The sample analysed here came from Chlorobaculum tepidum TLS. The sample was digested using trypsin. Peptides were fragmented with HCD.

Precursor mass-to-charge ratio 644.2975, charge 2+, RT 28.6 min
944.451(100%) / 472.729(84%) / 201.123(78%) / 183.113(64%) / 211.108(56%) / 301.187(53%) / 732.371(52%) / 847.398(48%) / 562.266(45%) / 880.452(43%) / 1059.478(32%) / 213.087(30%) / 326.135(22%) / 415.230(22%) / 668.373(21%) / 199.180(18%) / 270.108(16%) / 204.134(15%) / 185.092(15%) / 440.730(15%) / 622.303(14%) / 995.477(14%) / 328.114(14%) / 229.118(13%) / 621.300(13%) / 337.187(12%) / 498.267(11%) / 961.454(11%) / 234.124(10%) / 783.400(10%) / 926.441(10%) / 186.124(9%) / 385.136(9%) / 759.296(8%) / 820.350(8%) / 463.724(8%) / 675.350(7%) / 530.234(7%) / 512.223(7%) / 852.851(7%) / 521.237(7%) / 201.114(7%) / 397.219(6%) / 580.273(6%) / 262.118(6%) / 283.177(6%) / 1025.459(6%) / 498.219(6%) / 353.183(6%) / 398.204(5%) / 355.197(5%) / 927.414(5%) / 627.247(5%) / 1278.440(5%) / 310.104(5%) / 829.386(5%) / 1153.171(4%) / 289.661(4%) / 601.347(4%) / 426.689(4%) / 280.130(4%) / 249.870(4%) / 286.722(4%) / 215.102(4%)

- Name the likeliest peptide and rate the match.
  EVDPDGIM(ox)NPGK (99%)

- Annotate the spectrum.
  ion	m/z
y2 +GK	204.134
y3 +P	301.187
y4 +N	415.230
y5 +M(ox)	562.266
y6 +I	675.350
y7 +G	732.371
y8 +D	847.398
y9 +P	944.451
y9²⁺	472.729
y10 +D	1059.478
b2 +EV	229.118
y2-H2O	186.124
y3-H2O	283.177
y4-H2O	397.219
y4-NH3	398.204
y5-CH4SO	498.267
y7-CH4SO	668.373
y8-CH4SO	783.400
y8-H2O	829.386
y9-CH4SO	880.452
y9-H2O	926.441
y9-CH4SO²⁺	440.730
y9-H2O²⁺	463.724
y10-CH4SO	995.477
y10-H2O²⁺	521.237
b2-H2O	211.108
b3-H2O	326.135
a2	201.123
internal-DP-CO	185.092
internal-DP	213.087
internal-VD	215.102
internal-PDG	270.108
internal-DPD	328.114
internal-DPDG	385.136